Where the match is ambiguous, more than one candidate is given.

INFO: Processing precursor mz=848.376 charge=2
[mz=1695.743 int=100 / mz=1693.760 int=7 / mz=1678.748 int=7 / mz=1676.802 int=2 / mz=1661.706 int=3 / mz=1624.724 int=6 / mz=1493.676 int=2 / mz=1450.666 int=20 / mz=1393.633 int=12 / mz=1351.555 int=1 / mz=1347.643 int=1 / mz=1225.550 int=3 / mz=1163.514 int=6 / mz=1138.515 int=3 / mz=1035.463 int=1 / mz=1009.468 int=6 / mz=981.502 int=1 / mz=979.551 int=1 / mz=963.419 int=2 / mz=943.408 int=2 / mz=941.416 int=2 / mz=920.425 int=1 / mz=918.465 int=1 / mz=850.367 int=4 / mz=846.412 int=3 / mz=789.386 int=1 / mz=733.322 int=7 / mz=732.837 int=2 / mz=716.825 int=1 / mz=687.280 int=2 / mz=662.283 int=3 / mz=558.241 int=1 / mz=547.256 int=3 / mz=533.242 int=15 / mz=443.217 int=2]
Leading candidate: AC(pam)GPASEYIAEPEC(cam)K
Reliability: 90%
PTMs: propionamide on C2 and carbamidomethylation on C14
Intensity explained: 81%
Bond coverage: 10 of 14
Precursor neutral mass: 1694.737 Da
Matched peaks: 533.242 [y_4], 558.241 [b_6], 662.283 [y_5], 687.280 [b_7], 716.825 [y_13-18(2+)], 733.322 [y_6], 846.412 [y_7], 963.419 [b_9], 1009.468 [y_8], 1138.515 [y_9], 1163.514 [b_11], 1225.550 [y_10], 1393.633 [y_12], 1450.666 [y_13], 1624.724 [y_14], 1695.743 [parent]

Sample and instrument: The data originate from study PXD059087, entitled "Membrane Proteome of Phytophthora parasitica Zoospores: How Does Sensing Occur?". Taxon: Phytophthora nicotianae. Sample conditions: material: zoospore flagella membrane fraction; time: zoospore stage; medium: V8 liquid medium, then 2% water agar for 7 days, zoospores released in water; extract: membrane-enriched (Mem-PER), SDS-PAGE gel band in-gel tryptic digest. Protease used: trypsin. Recorded on timsTOF Pro.